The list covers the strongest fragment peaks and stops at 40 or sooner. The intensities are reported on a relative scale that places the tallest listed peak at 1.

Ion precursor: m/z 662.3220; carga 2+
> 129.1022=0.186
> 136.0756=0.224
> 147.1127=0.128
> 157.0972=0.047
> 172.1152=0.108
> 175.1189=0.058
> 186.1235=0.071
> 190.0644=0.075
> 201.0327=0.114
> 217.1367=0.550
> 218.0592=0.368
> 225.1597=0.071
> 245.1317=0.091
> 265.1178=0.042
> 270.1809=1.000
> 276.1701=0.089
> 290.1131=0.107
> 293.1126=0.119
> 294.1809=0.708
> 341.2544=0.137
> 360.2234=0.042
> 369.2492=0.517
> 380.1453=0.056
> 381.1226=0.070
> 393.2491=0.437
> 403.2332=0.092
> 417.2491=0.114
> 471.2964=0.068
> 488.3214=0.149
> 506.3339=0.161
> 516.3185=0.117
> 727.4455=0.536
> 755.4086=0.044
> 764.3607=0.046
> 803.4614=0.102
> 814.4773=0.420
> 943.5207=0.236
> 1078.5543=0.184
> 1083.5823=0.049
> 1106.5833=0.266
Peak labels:
* 175.1189 = y1
* 488.3214 = y4
* 727.4455 = y7
* 814.4773 = y8
* 943.5207 = y9
* 1106.5833 = y10
* 218.0592 = b2
* 381.1226 = b3
* 471.2964 = y4-NH3
* 190.0644 = a2
* 380.1453 = int YES
* 136.0756 = imm(Y)
Possible identities:
* GC[+57.0215]YESPAASILR, probability 0.99
Calculated mass: 1322.6289 Da
Mass error: +0.4 ppm
Explained intensity: 32%
Species: Phaffia rhodozyma
Stretches of unproven order: G1-C2, P6-A8, S9-L11

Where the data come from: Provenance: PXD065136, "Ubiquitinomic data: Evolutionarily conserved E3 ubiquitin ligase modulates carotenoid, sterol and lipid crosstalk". Species sampled: Phaffia rhodozyma. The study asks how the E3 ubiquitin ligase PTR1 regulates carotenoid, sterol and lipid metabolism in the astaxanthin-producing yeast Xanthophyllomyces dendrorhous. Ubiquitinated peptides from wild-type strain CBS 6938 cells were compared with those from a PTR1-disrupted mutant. Sample conditions: strain: CBS 6938; genotype: wild type; material: cells; time: 12 h culture; extract: K-ε-GG ubiquitin remnant peptide enrichment. enzyme=trypsin. The mass spectrometer used was Q Exactive HF-X, with HCD as the fragmentation method.